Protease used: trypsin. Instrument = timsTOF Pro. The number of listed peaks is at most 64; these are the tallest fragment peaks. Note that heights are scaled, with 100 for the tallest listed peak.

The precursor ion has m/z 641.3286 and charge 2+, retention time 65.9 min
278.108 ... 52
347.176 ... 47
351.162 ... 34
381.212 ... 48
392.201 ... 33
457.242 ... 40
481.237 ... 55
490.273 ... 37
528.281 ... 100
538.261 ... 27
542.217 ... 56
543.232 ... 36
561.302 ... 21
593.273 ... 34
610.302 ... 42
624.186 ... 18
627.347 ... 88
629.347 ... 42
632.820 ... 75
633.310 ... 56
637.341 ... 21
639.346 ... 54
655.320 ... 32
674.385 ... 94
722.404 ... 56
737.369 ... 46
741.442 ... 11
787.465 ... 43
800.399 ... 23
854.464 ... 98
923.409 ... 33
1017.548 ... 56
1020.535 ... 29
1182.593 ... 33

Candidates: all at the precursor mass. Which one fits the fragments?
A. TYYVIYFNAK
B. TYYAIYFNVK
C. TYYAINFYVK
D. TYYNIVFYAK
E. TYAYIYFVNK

D
Count the b and y ions that match: 2 for A, 2 for B, 2 for C, 7 for D and 1 for E.

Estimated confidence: 99%
Annotation: 528.281: y4, 854.464: y7, 627.347: y5, 632.820: precursor-17^2, 542.217: b4, 1017.548: y8, 381.212: y3, 655.320: b5